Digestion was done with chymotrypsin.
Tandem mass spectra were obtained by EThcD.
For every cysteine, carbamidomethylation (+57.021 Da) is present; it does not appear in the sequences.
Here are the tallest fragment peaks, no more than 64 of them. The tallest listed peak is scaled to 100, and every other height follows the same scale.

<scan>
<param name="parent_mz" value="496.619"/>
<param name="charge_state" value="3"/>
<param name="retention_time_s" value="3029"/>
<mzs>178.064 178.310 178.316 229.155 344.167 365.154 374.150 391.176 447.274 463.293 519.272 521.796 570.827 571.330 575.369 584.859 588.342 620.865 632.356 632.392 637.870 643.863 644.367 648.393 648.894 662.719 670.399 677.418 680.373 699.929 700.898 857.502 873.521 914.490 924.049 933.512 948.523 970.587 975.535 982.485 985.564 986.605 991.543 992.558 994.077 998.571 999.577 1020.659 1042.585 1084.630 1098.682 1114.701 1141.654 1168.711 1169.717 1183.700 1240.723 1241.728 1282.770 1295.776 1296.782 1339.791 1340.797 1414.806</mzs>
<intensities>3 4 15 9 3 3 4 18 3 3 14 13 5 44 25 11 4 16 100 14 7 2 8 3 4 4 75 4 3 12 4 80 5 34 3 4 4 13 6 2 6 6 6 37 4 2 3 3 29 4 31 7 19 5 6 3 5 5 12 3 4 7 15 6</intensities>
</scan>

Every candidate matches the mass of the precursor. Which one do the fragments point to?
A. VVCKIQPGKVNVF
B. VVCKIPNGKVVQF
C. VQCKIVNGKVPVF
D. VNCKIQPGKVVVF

Choice D (VNCKIQPGKVVVF).

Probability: 99%
Peak labels:
374.150,b3
391.176,c3
447.274,z4
463.293,y4
519.272,c4
521.796,c9^2
571.330,c10^2
575.369,z5
620.865,c11^2
632.356,c5
632.392,z6
637.870,y11^2
670.399,c12^2
857.502,z8
873.521,y8
914.490,c8
970.587,z9
986.605,y9
1042.585,c9
1098.682,z10
1114.701,y10
1141.654,c10
1240.723,c11
1241.728,c11+i
1339.791,c12